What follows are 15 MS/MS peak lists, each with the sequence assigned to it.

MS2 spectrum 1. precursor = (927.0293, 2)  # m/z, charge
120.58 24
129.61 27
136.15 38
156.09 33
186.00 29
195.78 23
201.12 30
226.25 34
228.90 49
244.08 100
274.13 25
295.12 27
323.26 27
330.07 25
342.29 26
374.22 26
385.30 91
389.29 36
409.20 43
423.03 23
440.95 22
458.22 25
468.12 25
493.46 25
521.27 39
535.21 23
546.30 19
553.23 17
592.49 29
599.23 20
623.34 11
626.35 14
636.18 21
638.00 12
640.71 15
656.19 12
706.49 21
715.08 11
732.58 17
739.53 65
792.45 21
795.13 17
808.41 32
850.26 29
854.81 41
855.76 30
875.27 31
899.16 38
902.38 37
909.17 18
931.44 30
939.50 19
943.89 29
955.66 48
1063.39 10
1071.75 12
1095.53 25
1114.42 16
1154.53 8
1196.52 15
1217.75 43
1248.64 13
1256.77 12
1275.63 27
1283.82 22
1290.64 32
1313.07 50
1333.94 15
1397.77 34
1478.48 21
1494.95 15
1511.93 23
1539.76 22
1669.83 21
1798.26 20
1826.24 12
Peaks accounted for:
385.30,y3+ +PIR
626.35,y5+ +IK
739.53,y6+ +L
854.81,y7+ +D
955.66,y8+ +T
535.21,y9++ +L
1196.52,y10+ +Q
599.23,y10++
1283.82,y11+ +S
1397.77,y12+ +N
1511.93,y13+ +N
228.90,b2+ +DI
342.29,b3+ +L
1114.42,b10+
553.23,b5-NH3+
201.12,a2+
Top hit: DILNNSQLTDLIKPIR (prob. 99%)
Elemental formula: C81H141N23O26; Error: +1.2 ppm; Backbone bonds with an ion: 11 of 15; Stretches of unproven order: D1-I2, I12-K13, P14-R16

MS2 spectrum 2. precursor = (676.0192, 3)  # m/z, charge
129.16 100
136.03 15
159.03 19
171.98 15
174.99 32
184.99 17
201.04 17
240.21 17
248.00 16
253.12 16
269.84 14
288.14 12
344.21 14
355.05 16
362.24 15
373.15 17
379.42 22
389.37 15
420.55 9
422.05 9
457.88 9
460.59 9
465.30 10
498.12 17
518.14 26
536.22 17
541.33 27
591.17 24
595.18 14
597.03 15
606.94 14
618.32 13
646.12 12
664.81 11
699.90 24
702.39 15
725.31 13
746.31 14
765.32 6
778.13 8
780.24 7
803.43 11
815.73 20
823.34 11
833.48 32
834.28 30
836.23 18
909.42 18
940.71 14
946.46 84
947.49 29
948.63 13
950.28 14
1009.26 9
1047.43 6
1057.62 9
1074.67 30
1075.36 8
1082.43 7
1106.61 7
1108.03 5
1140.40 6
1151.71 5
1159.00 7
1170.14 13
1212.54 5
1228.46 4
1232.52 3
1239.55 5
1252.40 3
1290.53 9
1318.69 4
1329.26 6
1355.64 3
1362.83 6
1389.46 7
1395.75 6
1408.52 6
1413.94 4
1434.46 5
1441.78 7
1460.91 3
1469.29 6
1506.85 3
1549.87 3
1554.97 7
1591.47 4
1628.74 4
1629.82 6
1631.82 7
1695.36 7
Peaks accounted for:
174.99,y1+ +R
389.37,y3+ +LT
518.14,y4+ +E
746.31,y6+ +LD
833.48,y7+ +S
946.46,y8+ +L
1074.67,y9+ +K
1441.78,y12+ +DDH
1554.97,y13+ +L
778.13,y13++
129.16,b2++ +KE
618.32,b16+++
240.21,b2-H2O+
947.49,y8+ isotope
Top hit: KEVDLDDHKLSLDELTR (prob. 98%)
Elemental formula: C86H144N24O32; Error: -1.0 ppm; Backbone bonds with an ion: 10 of 16; Stretches of unproven order: K1-E2, V3-D4, D6-H8, L12-D13, L15-T16

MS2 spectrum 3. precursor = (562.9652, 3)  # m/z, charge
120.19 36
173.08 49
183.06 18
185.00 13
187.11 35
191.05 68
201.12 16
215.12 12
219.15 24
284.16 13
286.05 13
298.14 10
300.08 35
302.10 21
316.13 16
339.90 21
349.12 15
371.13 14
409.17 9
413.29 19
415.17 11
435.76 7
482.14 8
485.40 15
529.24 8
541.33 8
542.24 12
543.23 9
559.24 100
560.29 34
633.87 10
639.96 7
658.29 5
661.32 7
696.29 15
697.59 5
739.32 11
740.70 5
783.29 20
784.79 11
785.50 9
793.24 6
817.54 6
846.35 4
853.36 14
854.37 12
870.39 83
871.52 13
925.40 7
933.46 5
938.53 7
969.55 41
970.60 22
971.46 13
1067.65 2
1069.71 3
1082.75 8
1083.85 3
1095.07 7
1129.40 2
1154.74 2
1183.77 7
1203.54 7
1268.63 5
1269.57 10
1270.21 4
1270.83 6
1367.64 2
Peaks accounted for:
349.12,y3+ +SSR
559.24,y5+ +PL
696.29,y6+ +H
783.29,y7+ +S
870.39,y8+ +S
435.76,y8++
969.55,y9+ +V
485.40,y9++
1268.63,y12+ +DAL
1367.64,y13+ +V
219.15,b2+ +AF
817.54,b8+
409.17,b8++
541.33,y5-H2O+
853.36,y8-NH3+
302.10,b3-H2O+
191.05,a2+
542.24,y5-NH3+ or y10++
120.19,imm. F
560.29,y5+ isotope
871.52,y8+ isotope
970.60,y9+ isotope
Top hit: AFTVDALVSSHPLSSR (prob. 99%)
Elemental formula: C74H119N21O24; Error: +0.1 ppm; Backbone bonds with an ion: 9 of 15; Stretches of unproven order: A1-F2, D5-L7, P12-L13, S14-R16

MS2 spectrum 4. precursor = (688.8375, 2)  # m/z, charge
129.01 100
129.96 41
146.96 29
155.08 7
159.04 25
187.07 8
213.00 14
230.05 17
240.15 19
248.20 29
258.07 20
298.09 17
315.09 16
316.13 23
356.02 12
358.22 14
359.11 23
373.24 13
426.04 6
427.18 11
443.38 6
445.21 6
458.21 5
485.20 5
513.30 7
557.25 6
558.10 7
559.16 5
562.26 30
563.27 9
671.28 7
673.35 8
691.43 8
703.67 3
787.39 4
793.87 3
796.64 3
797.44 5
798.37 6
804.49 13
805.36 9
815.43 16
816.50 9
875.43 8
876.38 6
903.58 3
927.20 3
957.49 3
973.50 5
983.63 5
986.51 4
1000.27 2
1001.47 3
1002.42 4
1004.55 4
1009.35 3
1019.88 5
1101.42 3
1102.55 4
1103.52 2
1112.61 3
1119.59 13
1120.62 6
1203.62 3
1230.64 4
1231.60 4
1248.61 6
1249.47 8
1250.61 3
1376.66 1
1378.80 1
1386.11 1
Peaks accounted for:
248.20,y2+ +TK
562.26,y4+ +WQ
691.43,y5+ +E
804.49,y6+ +L
875.43,y7+ +A
1004.55,y8+ +E
1119.59,y9+ +D
1248.61,y10+ +E
258.07,b2+ +KE
373.24,b3+ +D
815.43,b7+
1001.47,b8+ +W
129.01,y1-H2O+
358.22,y3-H2O+
673.35,y5-H2O+
986.51,y8-H2O+
1102.55,y9-NH3+
1231.60,y10-NH3+
240.15,b2-H2O+
485.20,b4-NH3+
797.44,b7-H2O+
798.37,b7-NH3+
983.63,b8-H2O+
1112.61,b9-NH3+
973.50,a8+
159.04,imm. W
563.27,y4+ isotope
805.36,y6+ isotope
816.50,b7+ isotope
1103.52,y9-NH3+ isotope
1120.62,y9+ isotope
Top hit: KEDEALEWQTK (prob. 99%)
Elemental formula: C60H93N15O22; Error: -1.1 ppm; Backbone bonds with an ion: 9 of 10; Stretches of unproven order: T10-K11

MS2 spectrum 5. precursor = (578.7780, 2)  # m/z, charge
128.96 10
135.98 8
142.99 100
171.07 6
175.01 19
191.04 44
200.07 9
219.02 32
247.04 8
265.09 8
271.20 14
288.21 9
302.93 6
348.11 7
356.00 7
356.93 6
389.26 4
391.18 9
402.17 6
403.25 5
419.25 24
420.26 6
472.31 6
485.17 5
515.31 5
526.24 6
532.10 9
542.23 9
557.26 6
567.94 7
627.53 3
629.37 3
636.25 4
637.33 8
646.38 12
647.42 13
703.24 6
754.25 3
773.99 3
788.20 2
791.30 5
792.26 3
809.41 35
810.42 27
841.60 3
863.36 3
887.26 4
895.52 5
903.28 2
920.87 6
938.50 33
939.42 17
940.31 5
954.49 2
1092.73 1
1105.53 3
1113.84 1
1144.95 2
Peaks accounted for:
175.01,y1+ +R
288.21,y2+ +I
419.25,y3+ +M
646.38,y5+ +NL
809.41,y6+ +Y
938.50,y7+ +E
219.02,b2+ +SM
348.11,b3+ +E
271.20,y2-NH3+
402.17,y3-NH3+
515.31,y4-NH3+
629.37,y5-NH3+
191.04,a2+
954.49,a8+
135.98,imm. Y
420.26,y3+ isotope
939.42,y7+ isotope
Top hit: SMEYNLMIR (prob. 99%)
Elemental formula: C49H81N13O15S2; Error: -0.2 ppm; Backbone bonds with an ion: 6 of 8; Stretches of unproven order: S1-M2, N5-L6

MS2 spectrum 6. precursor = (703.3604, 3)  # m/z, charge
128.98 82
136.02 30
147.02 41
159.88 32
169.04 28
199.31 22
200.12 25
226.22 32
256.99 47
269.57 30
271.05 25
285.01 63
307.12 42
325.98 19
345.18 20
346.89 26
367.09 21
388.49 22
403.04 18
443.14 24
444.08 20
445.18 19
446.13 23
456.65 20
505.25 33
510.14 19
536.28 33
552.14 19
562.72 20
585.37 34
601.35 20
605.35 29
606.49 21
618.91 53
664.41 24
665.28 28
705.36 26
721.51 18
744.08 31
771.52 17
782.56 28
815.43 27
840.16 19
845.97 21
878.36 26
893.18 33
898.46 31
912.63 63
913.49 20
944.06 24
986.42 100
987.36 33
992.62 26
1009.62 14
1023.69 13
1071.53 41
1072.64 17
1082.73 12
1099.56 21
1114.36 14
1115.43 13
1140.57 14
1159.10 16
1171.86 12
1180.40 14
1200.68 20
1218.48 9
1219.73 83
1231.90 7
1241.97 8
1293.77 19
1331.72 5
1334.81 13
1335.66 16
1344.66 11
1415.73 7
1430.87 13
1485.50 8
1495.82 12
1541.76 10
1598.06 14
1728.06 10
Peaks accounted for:
585.37,y5+
815.43,y7+ +ET
1009.62,y9+ +PP
505.25,y9++
1219.73,y11+ +PL
1334.81,y12+ +D
285.01,b2+ +HF
1099.56,b9+
1293.77,b11+ +PP
256.99,a2+
912.63,y8+ or y16++
986.42,b8+ or y17++
Top hit: HFFSVRDPLPPETPQNAR (prob. 90%)
Elemental formula: C95H142N28O27; Error: -0.3 ppm; Backbone bonds with an ion: 6 of 17; Stretches of unproven order: H1-F2, F3-R6, P8-L9, E12-T13, P14-R18

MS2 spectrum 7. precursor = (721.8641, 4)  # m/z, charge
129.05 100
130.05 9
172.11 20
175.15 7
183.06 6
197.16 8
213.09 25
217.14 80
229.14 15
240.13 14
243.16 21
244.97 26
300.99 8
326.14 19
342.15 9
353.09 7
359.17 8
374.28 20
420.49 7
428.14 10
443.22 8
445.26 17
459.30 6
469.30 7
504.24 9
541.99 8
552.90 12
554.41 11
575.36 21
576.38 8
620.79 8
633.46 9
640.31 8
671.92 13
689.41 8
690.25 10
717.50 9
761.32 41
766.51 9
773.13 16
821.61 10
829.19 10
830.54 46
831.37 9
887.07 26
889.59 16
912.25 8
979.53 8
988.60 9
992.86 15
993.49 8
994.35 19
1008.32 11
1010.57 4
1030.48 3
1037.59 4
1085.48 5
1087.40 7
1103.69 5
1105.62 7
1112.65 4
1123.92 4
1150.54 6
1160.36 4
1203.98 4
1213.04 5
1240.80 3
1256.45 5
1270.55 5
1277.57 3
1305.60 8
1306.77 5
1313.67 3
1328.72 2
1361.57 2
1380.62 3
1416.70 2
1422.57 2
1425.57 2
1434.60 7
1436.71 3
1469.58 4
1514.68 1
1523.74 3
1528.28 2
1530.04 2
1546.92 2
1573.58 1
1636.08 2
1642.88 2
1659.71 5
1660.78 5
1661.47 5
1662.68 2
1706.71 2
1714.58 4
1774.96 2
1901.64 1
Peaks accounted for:
504.24,y4+
575.36,y5+ +A
690.25,y6+ +D
761.32,y7+ +A
889.59,y8+ +K
988.60,y9+ +V
1103.69,y10+ +D
1305.60,y12+ +SD
1659.71,y16+
830.54,y16++
887.07,y17++ +L
992.86,y19++ +PD
1256.45,y24++
244.97,b2+ +ML
374.28,b3+ +E
1112.65,b10+
129.05,y1-H2O+
1085.48,y10-H2O+
1416.70,y14-NH3+
821.61,y16-H2O++
979.53,b9-H2O+
217.14,a2+
445.26,y8++ or a4+
576.38,y5+ isotope
1306.77,y12+ isotope
1660.78,y16+ isotope
Top hit: MLEVLGEKPDLPEGASDDVKADASNRK (prob. 99%)
Elemental formula: C121H202N34O45S; Error: -0.4 ppm; Backbone bonds with an ion: 13 of 26; Stretches of unproven order: M1-L2, V4-K8, P9-D10, P12-A15, S16-D17, S24-K27

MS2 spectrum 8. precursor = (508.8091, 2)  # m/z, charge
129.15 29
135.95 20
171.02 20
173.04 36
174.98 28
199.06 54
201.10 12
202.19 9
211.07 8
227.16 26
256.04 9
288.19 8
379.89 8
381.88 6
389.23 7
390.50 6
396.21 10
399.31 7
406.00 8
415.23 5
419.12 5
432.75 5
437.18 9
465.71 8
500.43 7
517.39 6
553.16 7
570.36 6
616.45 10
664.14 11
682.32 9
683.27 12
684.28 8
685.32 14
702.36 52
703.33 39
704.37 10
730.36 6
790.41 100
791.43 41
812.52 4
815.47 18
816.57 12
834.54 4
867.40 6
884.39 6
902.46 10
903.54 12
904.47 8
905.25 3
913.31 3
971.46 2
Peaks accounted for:
174.98,y1+ +R
288.19,y2+ +L
389.23,y3+ +T
517.39,y4+ +Q
616.45,y5+ +V
790.41,y7+ +SS
396.21,y7++
903.54,y8+ +L
227.16,b2+ +IL
685.32,y6-H2O+
199.06,a2+
791.43,y7+ isotope
904.47,y8+ isotope
Top hit: ILSSVQTLR (prob. 99%)
Elemental formula: C44H81N13O14; Error: +1.0 ppm; Backbone bonds with an ion: 7 of 8; Stretches of unproven order: none

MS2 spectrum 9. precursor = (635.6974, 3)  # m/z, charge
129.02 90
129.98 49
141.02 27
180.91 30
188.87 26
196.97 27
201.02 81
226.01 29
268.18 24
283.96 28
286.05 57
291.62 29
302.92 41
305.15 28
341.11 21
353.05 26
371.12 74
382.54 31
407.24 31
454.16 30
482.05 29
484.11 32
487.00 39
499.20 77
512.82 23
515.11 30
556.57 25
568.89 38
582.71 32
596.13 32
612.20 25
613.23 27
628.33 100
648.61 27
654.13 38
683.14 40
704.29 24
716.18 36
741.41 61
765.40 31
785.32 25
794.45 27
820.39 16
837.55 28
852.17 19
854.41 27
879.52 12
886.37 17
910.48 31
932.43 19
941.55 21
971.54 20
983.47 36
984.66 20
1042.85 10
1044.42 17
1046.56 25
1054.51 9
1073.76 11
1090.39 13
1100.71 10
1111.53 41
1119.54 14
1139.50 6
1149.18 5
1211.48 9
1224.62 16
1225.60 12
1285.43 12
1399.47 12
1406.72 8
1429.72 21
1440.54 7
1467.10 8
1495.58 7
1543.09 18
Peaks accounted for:
371.12,y3+ +PVR
499.20,y4+ +Q
628.33,y5+ +E
741.41,y6+ +L
854.41,y7+ +L
983.47,y8+ +E
1111.53,y9+ +K
556.57,y9++
1224.62,y10+ +L
613.23,y10++
226.01,b2+ +[-17.0265]-QN
341.11,b6++
794.45,b7+ +L
582.71,b10++ +KEL
1406.72,b12+ +LE
704.29,b12++
353.05,y3-H2O+
984.66,y8+ isotope
1225.60,y10+ isotope
Top hit: [-17.0265]-QNVDLKLKELLEQPVR (prob. 99%)
Elemental formula: C85H145N23O26; Error: -1.4 ppm; Backbone bonds with an ion: 9 of 15; Stretches of unproven order: Q1-N2, V3-K6, P14-R16

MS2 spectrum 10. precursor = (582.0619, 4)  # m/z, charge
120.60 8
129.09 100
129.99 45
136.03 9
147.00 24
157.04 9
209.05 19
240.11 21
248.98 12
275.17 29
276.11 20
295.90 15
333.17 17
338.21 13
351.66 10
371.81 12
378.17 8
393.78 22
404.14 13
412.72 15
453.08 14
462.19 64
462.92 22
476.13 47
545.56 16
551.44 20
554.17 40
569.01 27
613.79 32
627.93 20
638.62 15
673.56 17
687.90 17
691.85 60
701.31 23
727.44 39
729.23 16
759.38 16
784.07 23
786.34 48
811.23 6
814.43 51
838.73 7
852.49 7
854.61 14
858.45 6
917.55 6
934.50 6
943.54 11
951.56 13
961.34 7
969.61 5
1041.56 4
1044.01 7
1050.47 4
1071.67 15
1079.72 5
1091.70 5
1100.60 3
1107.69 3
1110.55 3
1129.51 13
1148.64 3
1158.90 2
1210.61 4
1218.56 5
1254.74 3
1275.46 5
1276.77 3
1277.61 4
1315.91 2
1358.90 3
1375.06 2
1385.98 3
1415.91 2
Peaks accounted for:
147.00,y1+ +K
275.17,y2+ +K
404.14,y3+ +E
551.44,y4+ +F
759.38,y6+ +HA
943.54,y8+ +AL
1071.67,y9+ +Q
1218.56,y10+ +F
638.62,y11++ +G
687.90,y12++ +V
701.31,b6+
351.66,b6++
814.43,b7+ +L
951.56,b8+ +H
476.13,b8++
1050.47,b9+ +V
1107.69,b10+ +G
554.17,b10++
1254.74,b11+ +F
627.93,b11++
691.85,b12++ +Q
727.44,b13++ +A
784.07,b14++ +L
852.49,b15++ +H
569.01,b15+++
961.34,b17++ +AF
129.09,y1-H2O+
934.50,b8-NH3+
Top hit: FDRPGQLHVGFQALHAFEKK (prob. 99%)
Elemental formula: C108H161N31O27; Error: +0.3 ppm; Backbone bonds with an ion: 14 of 19; Stretches of unproven order: F1-Q6

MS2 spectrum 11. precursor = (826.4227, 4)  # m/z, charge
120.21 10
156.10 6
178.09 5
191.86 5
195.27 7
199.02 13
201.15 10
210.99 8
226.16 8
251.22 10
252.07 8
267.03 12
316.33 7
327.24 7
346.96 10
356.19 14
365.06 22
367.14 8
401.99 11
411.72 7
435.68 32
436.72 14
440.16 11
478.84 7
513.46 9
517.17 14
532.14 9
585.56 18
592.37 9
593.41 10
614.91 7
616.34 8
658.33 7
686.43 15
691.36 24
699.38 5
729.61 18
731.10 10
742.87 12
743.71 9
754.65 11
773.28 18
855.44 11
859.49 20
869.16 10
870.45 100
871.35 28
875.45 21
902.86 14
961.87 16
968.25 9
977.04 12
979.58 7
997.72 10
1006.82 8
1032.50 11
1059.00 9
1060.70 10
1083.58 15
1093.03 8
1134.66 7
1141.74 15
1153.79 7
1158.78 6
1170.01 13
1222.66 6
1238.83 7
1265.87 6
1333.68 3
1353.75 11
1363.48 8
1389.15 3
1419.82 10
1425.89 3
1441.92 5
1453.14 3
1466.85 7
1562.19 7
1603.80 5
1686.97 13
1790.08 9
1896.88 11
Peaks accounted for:
686.43,y6+
773.28,y7+ +S
870.45,y8+ +P
435.68,y8++
251.22,b2+ +HL
616.34,b5+ +HLD
729.61,b6+ +L
478.84,b8++ +LN
585.56,b10++ +NV
1419.82,b12+ +LH
1603.80,b14+ +SP
1141.74,a10+
120.21,imm. F
871.35,y8+ isotope
Top hit: HLHLDLLNNVLHSPMSFFESTPSGNLLNR (prob. 90%)
Elemental formula: C147H228N42O43S; Error: -1.5 ppm; Backbone bonds with an ion: 10 of 28; Stretches of unproven order: H1-L2, H3-D5, L7-N8, N9-V10, L11-H12, S13-P14, M15-T21, G24-R29

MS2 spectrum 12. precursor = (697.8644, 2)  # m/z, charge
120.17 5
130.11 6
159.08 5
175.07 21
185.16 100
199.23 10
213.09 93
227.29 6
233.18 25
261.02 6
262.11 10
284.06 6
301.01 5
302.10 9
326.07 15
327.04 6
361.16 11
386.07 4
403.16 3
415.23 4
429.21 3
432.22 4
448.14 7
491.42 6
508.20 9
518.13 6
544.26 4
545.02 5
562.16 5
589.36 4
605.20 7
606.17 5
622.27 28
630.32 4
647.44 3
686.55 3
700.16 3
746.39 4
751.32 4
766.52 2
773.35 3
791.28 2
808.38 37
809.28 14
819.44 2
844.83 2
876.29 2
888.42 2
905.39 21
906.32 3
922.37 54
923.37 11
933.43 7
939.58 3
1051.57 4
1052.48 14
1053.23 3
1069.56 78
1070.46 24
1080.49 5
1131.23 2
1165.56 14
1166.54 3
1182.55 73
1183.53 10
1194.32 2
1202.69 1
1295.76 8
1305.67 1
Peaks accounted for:
175.07,y1+ +R
361.16,y2+ +W
508.20,y3+ +F
622.27,y4+ +N
751.32,y5+ +E
808.38,y6+ +G
922.37,y7+ +N
1069.56,y8+ +F
1182.55,y9+ +L
1295.76,y10+ +L
213.09,b2+ +VL
326.07,b3+ +L
773.35,b7+
605.20,y4-NH3+
791.28,y6-NH3+
905.39,y7-NH3+
1051.57,y8-H2O+
1052.48,y8-NH3+
1165.56,y9-NH3+
1202.69,b10-H2O+
185.16,a2+
120.17,imm. F
159.08,imm. W
809.28,y6+ isotope
906.32,y7-NH3+ isotope
923.37,y7+ isotope
1070.46,y8+ isotope
1166.54,y9-NH3+ isotope
1183.53,y9+ isotope
Top hit: VLLFNGENFWR (prob. 99%)
Elemental formula: C67H95N17O16; Error: -0.0 ppm; Backbone bonds with an ion: 10 of 10; Stretches of unproven order: none

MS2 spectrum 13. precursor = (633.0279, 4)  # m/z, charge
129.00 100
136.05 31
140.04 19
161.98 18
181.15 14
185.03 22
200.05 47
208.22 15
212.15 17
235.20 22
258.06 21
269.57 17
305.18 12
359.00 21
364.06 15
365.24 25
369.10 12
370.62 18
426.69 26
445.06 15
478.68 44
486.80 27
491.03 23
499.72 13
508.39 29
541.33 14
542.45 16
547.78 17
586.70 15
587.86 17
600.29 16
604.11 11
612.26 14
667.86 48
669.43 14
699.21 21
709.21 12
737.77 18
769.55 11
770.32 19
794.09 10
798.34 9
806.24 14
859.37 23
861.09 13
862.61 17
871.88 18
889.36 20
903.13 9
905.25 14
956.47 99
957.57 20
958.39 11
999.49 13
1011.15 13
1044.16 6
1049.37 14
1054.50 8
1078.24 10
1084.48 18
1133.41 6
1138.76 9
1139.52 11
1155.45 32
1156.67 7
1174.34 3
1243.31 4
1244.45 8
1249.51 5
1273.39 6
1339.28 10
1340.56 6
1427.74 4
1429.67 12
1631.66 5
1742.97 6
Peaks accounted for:
612.26,y4+
699.21,y5+ +S
859.37,y6+ +C[+57.0215]
956.47,y7+ +P
478.68,y7++
1084.48,y8+ +K
1155.45,y9+ +A
1742.97,y15+
871.88,y15++
212.15,b2-H2O+
770.32,b6-NH3+
586.70,b10-H2O++
1243.31,b11-H2O+
1427.74,b13-H2O+
365.24,a3+
136.05,imm. Y
957.57,y7+ isotope
Top hit: QTYC[+57.0215]PHC[+57.0215]SGVALAKPC[+57.0215]SNYC[+57.0215]R (prob. 90%)
Elemental formula: C104H161N33O33S4; Error: +0.3 ppm; Backbone bonds with an ion: 7 of 20; Stretches of unproven order: Q1-H6, C7-L12, N18-R21

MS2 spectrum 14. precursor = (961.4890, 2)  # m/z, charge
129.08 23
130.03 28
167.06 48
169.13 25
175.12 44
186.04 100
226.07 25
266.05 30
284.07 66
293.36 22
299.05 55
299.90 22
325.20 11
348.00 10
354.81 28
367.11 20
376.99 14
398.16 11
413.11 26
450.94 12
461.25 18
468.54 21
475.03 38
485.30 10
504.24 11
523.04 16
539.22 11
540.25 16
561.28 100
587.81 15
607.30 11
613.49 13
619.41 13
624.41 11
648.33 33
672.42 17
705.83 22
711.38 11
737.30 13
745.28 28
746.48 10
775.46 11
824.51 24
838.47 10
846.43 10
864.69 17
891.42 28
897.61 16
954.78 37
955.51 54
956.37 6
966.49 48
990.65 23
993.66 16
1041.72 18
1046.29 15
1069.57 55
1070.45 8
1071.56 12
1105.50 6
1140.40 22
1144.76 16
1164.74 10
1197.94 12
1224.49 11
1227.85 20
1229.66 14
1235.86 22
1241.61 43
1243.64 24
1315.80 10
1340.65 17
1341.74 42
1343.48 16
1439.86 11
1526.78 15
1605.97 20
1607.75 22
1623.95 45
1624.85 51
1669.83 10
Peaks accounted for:
175.12,y1+ +R
561.28,y5+
954.78,y8+ +MFD
1069.57,y9+ +D
1140.40,y10+ +A
1241.61,y11+ +T
1340.65,y12+ +V
1439.86,y13+ +V
1526.78,y14+ +S
1623.95,y15+ +P
186.04,b2+ +GQ
299.05,b3+ +I
1224.49,y11-NH3+
169.13,b2-NH3+
1229.66,b12-NH3+
1070.45,y9+ isotope
1624.85,y15+ isotope
Top hit: GQIPSVVTADMFDTALTR (prob. 99%)
Elemental formula: C83H136N22O28S; Error: +1.0 ppm; Backbone bonds with an ion: 11 of 17; Stretches of unproven order: G1-Q2, M11-D13, T14-T17

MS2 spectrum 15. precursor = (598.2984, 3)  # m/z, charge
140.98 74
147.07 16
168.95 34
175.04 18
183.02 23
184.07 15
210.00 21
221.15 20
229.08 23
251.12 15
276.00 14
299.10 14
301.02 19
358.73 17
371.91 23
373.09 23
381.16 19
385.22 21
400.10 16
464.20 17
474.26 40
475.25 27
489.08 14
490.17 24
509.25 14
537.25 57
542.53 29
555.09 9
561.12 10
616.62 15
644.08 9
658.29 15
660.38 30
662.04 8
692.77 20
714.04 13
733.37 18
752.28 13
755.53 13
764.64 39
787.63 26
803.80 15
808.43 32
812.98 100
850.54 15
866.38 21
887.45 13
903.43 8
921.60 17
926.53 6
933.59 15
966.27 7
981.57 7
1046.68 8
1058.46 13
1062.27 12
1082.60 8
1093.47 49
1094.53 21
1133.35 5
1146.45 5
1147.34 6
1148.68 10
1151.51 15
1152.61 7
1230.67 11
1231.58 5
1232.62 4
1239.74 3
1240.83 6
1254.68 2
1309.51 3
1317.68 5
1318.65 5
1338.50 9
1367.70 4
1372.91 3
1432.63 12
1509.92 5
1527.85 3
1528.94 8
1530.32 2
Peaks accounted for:
175.04,y1+ +R
474.26,y3+ +WL
933.59,y8+
1093.47,y9+ +C[+57.0215]
1230.67,y10+ +H
1317.68,y11+ +S
1527.85,y13+ +PL
764.64,y13++
812.98,y14++ +P
542.53,y14+++
168.95,b2+ +AP
1133.35,b11+
755.53,y13-H2O++
140.98,a2+
660.38,y5+ or b13++
1094.53,y9+ isotope
1231.58,y10+ isotope
1318.65,y11+ isotope
Top hit: APPPLSHC[+57.0215]SSVADWLR (prob. 99%)
Elemental formula: C79H121N23O23S; Error: +0.4 ppm; Backbone bonds with an ion: 9 of 15; Stretches of unproven order: A1-P2, P4-L5, S9-V11, A12-D13, W14-L15

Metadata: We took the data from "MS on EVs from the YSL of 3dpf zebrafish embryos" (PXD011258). Sample: Danio rerio. Proteins were proteolysed with trypsin. Data were collected with HCD fragmentation on LTQ Orbitrap. Fragment masses are of low resolution, good to about 0.5 m/z.